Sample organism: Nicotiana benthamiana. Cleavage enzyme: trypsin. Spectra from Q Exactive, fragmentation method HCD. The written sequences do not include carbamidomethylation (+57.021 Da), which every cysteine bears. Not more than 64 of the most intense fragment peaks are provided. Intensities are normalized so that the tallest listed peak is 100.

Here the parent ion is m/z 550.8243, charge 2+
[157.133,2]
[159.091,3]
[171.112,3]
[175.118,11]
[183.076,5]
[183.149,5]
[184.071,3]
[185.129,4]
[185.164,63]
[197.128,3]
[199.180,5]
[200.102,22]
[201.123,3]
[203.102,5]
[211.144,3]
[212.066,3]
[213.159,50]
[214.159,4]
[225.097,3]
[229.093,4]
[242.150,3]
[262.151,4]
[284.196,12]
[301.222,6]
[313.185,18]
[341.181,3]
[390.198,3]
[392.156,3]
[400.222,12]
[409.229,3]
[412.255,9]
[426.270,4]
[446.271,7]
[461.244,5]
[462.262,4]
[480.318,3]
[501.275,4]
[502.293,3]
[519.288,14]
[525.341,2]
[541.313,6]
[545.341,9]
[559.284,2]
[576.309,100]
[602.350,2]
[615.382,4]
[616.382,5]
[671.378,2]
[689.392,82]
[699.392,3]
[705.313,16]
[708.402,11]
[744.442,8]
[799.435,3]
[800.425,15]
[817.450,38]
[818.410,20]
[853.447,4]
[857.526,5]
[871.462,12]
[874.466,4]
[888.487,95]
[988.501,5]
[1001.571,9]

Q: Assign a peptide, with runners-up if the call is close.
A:
- VLAQLGGSISR - 99%

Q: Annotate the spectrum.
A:
175.118	y(1)
262.151	y(2)
462.262	y(4)
519.288	y(5)
576.309	y(6)
689.392	y(7)
817.450	y(8)
409.229	y(8)(2+)
888.487	y(9)
1001.571	y(10)
213.159	b(2)
284.196	b(3)
412.255	b(4)
525.341	b(5)
501.275	y(5)-18
559.284	y(6)-17
671.378	y(7)-18
799.435	y(8)-18
800.425	y(8)-17
400.222	y(8)-18(2+)
871.462	y(9)-17
708.402	b(8)-18
185.164	a(2)
157.133	internal LA-28
171.112	internal LG
185.129	internal LA
200.102	internal AQ
201.123	internal SI
242.150	internal QL
313.185	internal LAQ
426.270	internal LAQL

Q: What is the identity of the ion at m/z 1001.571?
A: m/z 1001.571 is y(10): the last 10 residues (LAQLGGSISR), charge 1+.

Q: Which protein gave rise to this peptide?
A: Signal recognition particle 54 kDa protein (LOC104216470, A0A1U7VIS1, Nicotiana sylvestris), residues 2 to 12 (shared; other genes: 6).

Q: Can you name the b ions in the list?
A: b2, b3, b4 and b5.